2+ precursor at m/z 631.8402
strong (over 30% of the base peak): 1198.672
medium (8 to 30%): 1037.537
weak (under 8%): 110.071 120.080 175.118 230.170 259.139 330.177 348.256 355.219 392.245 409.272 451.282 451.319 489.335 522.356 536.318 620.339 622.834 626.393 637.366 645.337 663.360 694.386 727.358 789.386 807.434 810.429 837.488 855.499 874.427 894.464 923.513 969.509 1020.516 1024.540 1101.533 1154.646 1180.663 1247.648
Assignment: (tmtpro)-SSM(ox)TFLTR
Certainty: 99%
Calculated monoisotopic mass: 1261.6661 Da; Explained intensity: 20%; Protein match: RNA-splicing ligase RtcB homolog (Rtcb, Q99LF4); Residues: 322-329; Organism: Mus musculus; Measured neutral mass: 1261.666 Da; Stretches of unproven order: S2-M3, L6-T7
Labelled peaks:
- 175.12: y1
- 536.32: y4
- 259.14: y2-NH3
- 451.28: a2
- 810.43: b5-CH4SO
- 663.36: b4-CH4SO
- 120.08: immonium F
- 923.51: b6-CH4SO
- 969.51: b6-H2O
- 874.43: b5
- 727.36: b4
- 392.25: b1
- 637.37: y5
- 807.43: y7-CH4SO
- 620.34: y5-NH3
- 622.83: precursor-H2O^2

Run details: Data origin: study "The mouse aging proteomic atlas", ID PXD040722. Sample species: Mus musculus. Proteomic atlas of aging across eight mouse tissues (aorta, brain, heart, kidney, liver, lung, gastrocnemius muscle, abdominal skin) from male mice aged 6, 15, 24 and 30 months, with 4 biological replicates per age. Whole-tissue lysates and, for five tissues, a low-soluble protein-enriched fraction were analysed with TMT16plex labelling, so each multiplexed run combines all ages. The sample: strain: C57BL/6J; genotype: wild type; mixed in run: ages 6, 15, 24 and 30 months. Digestion: trypsin. The instrument used was Orbitrap Fusion Lumos.